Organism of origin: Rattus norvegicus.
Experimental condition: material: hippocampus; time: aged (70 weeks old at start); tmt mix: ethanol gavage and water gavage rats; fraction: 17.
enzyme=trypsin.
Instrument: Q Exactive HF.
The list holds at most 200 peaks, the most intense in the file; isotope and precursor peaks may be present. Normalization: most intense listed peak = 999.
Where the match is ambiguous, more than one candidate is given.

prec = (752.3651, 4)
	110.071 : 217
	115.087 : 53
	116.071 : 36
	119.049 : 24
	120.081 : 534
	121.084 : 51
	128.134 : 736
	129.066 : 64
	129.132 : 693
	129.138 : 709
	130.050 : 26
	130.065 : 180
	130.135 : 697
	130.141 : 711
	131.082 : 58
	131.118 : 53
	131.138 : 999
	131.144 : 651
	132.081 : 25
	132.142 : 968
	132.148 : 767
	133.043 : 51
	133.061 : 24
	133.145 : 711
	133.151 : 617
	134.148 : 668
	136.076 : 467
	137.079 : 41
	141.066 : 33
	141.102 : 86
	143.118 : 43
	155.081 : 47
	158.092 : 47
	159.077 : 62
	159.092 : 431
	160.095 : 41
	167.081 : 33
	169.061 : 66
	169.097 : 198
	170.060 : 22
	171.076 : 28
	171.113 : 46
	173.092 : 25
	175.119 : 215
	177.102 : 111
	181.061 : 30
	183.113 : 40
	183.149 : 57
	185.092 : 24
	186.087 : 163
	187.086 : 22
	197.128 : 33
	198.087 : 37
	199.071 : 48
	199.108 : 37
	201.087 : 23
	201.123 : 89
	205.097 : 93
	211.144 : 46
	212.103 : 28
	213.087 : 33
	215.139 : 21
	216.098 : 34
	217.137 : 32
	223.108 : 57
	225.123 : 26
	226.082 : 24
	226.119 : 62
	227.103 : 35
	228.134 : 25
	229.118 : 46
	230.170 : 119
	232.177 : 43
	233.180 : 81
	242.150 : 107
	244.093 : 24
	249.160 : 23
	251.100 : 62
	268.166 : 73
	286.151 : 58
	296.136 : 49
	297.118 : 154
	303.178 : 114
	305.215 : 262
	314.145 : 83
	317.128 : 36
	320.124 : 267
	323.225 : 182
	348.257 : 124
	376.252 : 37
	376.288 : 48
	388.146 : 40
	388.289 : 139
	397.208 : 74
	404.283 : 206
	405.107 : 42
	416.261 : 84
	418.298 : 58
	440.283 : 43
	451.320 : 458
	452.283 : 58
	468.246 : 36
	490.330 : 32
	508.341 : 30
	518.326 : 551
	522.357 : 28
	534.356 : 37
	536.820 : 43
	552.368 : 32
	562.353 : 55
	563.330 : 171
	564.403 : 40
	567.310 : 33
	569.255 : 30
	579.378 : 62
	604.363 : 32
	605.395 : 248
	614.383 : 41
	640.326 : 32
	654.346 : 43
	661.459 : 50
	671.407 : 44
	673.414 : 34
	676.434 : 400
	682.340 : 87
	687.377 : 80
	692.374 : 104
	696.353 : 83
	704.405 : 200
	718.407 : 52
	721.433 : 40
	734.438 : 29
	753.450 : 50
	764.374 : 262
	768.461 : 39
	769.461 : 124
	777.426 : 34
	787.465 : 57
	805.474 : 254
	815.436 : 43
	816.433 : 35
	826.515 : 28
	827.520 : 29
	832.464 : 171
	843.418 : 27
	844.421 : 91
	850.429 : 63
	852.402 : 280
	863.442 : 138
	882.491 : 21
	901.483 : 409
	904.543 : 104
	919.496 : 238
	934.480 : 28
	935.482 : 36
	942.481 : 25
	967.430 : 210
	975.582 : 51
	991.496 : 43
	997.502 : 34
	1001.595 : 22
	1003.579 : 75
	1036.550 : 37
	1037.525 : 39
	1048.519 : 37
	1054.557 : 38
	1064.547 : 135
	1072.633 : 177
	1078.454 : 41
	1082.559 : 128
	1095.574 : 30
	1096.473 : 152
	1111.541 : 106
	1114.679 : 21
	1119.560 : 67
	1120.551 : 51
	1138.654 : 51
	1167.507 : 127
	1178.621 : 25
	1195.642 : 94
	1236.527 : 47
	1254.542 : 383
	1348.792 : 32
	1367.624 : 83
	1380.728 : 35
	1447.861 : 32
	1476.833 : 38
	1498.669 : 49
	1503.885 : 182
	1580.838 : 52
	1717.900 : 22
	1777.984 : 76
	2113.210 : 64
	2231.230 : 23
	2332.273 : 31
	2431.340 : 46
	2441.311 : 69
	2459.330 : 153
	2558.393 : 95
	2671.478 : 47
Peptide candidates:
1. (+304.21)-VNWQSYLQGQMISAEDC(+57.02)EFIQR	secure, 99%
Modified residues: a TMTpro tag on the N-terminus and carbamidomethylation on C17 | Molecular formula: C125[13C]7H201N33[15N]2O41S2 | Calculated mass: 3005.4336 Da | Error: -0.8 ppm | Intensity explained: 64% | Cleavages seen: 20 of 21 | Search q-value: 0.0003 | From protein: V-type proton ATPase subunit H (Atp6v1h, A0A8I5ZWI2) | Location: 31-52 | Protein's organism: Rattus norvegicus | Residues the ladder does not order: Q8-G9
Peak assignments: 120.08 (F immonium), 121.08 (F immonium isotope), 128.13 (reporter), 129.13 (reporter), 129.14 (reporter), 130.14 (reporter), 130.14 (reporter), 131.08 (int. SA-CO), 131.14 (reporter), 131.14 (reporter), 132.14 (reporter), 132.15 (reporter), 133.04 (C(cam) immonium), 133.15 (reporter), 133.15 (reporter), 134.15 (reporter), 136.08 (Y immonium), 137.08 (Y immonium isotope), 141.07 (int. SA-H2O), 158.09 (y_1-NH3), 159.08 (int. SA), 159.09 (W immonium), 160.10 (W immonium isotope), 173.09 (int. AE-CO), 175.12 (y_1), 183.11 (int. IS-H2O), 186.09 (int. QG), 198.09 (int. QS-H2O), 201.09 (int. AE), 201.12 (int. IS), 216.10 (int. QS), 223.11 (int. SY-CO), 242.15 (int. LQ), 251.10 (int. SY), 286.15 (y_2-NH3), 303.18 (y_2), 305.22 (tag ion), 314.15 (int. QGQ), 317.13 (int. GQM), 376.29 (a_1), 404.28 (b_1), 405.11 (int. EDC(+57.02)), 416.26 (y_3), 490.33 (a_2), 518.33 (b_2), 563.33 (y_4), 687.38 (b_3-NH3), 692.37 (y_5), 704.41 (b_3), 815.44 (b_4-NH3), 816.43 (b_4-NH3 isotope), 832.46 (b_4), 852.40 (y_6), 901.48 (b_5-H2O), 919.50 (b_5), 967.43 (y_7), 1064.55 (b_6-H2O), 1078.45 (y_8-H2O), 1082.56 (b_6), 1096.47 (y_8), 1167.51 (y_9), 1178.62 (b_7-NH3), 1195.64 (b_7), 1236.53 (y_10-H2O), 1254.54 (y_10), 1367.62 (y_11), 1380.73 (b_9), 1498.67 (y_12)